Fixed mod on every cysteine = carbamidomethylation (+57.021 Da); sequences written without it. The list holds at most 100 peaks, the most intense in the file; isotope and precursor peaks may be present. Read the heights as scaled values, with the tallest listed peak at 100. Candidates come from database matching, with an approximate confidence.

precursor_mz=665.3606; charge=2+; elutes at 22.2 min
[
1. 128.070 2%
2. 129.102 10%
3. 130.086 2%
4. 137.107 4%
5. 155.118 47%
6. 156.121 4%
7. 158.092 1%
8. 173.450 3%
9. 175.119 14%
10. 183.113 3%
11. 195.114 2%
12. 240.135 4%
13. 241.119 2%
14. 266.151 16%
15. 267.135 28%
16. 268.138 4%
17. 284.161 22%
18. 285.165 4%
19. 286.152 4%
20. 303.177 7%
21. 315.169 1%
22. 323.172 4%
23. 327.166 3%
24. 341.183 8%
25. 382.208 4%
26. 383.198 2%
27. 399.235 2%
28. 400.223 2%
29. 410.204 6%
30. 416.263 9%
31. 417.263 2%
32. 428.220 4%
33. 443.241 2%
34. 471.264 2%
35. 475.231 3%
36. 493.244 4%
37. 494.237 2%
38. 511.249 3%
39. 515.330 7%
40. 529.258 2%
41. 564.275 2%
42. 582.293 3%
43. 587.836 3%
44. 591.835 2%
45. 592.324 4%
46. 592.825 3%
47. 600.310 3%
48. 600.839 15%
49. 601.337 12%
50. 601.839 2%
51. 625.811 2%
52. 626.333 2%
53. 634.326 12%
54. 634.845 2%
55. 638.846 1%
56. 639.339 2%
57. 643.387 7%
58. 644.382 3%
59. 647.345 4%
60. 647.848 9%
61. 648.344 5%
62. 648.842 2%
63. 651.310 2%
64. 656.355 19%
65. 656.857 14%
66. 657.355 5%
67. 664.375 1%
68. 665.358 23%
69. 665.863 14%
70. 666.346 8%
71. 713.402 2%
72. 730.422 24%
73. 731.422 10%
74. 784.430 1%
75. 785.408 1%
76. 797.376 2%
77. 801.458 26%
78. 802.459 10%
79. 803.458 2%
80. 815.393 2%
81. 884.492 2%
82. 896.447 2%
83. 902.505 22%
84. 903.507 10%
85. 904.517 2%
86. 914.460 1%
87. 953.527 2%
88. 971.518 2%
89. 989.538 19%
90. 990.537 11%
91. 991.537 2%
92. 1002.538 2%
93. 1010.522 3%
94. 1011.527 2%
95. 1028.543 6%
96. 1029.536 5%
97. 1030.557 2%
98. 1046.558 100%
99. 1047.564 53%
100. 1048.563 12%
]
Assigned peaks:
128.070 → a1
158.092 → y1-NH3
175.119 → y1
266.151 → b2-H2O
267.135 → b2-NH3
268.138 → b2-NH3 isotope
284.161 → b2
285.165 → y2-H2O
286.152 → y2-NH3
303.177 → y2
315.169 → SQV internal
323.172 → b3-H2O
341.183 → b3
399.235 → y3-NH3
400.223 → a4
410.204 → b4-H2O
416.263 → y3
417.263 → y3 isotope
428.220 → b4
443.241 → y8-NH3 2+
511.249 → b5-H2O
515.330 → y4
529.258 → b5
582.293 → b6-H2O
587.836 → y11 2+
643.387 → y5
656.355 → p-H2O 2+
656.857 → p-H2O 2+ isotope
657.355 → p-H2O 2+ 2nd isotope
665.358 → p 2+
665.863 → p 2+ isotope
713.402 → y6-NH3
730.422 → y6
731.422 → y6 isotope
784.430 → y7-NH3
797.376 → b8-H2O
801.458 → y7
802.459 → y7 isotope
803.458 → y7 2nd isotope
815.393 → b8
884.492 → y8-H2O
896.447 → b9-H2O
902.505 → y8
903.507 → y8 isotope
904.517 → y8 2nd isotope
914.460 → b9
971.518 → y9-H2O
989.538 → y9
990.537 → y9 isotope
991.537 → y9 2nd isotope
1010.522 → b10-NH3
1011.527 → b10-NH3 isotope
1028.543 → y10-H2O
1046.558 → y10
1047.564 → y10 isotope
1048.563 → y10 2nd isotope
Putative peptide: (+26)-EKGSTASQVLQR
Confidence: 0.85
Competing matches: none of these, 0.15
PTMs: an acetaldehyde adduct on the N-terminus | Matched intensity: 73% | Bond coverage: 11 of 11 | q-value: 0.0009 | From protein: Solute carrier family 25 member 3 (Slc25a3, Q8VEM8) | Location: 289-300 | Protein's organism: Mus musculus | Neutral mass: 1328.707 Da | Stretches of unproven order: none

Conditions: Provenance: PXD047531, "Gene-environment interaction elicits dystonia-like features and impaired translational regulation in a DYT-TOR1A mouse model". The sample analysed here came from Mus musculus. The sample: material: cerebral cortex; treatment: naive (no nerve injury); fraction: 5. The digest was prepared with trypsin. Peptides were fragmented with HCD and the spectra were recorded on Orbitrap Fusion.